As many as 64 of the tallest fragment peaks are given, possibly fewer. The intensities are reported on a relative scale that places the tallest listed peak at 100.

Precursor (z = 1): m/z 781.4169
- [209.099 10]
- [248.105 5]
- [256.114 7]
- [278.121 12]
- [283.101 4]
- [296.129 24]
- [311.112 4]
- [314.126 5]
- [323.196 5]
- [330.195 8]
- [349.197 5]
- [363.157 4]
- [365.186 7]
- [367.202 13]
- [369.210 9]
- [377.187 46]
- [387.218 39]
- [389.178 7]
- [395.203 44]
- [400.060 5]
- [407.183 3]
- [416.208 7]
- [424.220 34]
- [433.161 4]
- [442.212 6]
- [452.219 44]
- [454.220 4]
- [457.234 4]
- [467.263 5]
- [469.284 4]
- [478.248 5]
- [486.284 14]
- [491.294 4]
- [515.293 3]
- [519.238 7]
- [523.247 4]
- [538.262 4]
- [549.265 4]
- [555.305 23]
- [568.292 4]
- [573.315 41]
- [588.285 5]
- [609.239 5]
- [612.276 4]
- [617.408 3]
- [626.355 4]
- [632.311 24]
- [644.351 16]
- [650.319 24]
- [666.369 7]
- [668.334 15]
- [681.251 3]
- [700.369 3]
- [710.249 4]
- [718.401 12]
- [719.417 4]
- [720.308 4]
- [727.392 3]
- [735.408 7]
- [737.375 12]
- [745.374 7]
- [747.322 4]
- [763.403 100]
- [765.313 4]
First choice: HASVGPTL (prob. 99%)
Modifications: none; Molecular formula: C34H56N10O11; Monoisotopic mass: 780.4130 Da; Matched intensity: 68%; Bond coverage: 7 of 7; Taxon: Homo sapiens; Precursor neutral mass: 780.410 Da; Stretches of unproven order: none
What each peak is: b2 (209.099); b3 (296.129); y3 (330.195); a4 (367.202); y4-H2O (369.210); b4-H2O (377.187); y4 (387.218); b4 (395.203); a5 (424.220); b5 (452.219); y5 (486.284); b6 (549.265); y6-H2O (555.305); y6 (573.315); y7-H2O (626.355); b7-H2O (632.311); y7 (644.351); b7 (650.319); precursor-H2O (763.403)

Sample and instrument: The specimen is from Homo sapiens. The study maps the HLA class I immunopeptidome of mesothelioma to find candidate vaccine antigens such as cancer-testis antigens, endogenous retrovirus peptides and modified peptides. This deposit holds four pleural effusion cell samples, one per patient with epithelioid mesothelioma, each analysed once; there is no control group. Pleural effusion cells lysed; HLA class I complexes immunoprecipitated with W6/32 on Protein A resin, eluted with 10% acetic acid, filtered through a 5 kDa cutoff; Evosep One Whisper 20 SPD, timsTOF Pro 2 DDA with iRT peptides. Recorded for this sample: material: pleural effusion cells; clinical group: epithelioid malignant pleural mesothelioma; extract: HLA class I peptides (W6/32 immunoprecipitation). Protease: none. What were the spectra measured on? Bruker Daltonics timsTOF series.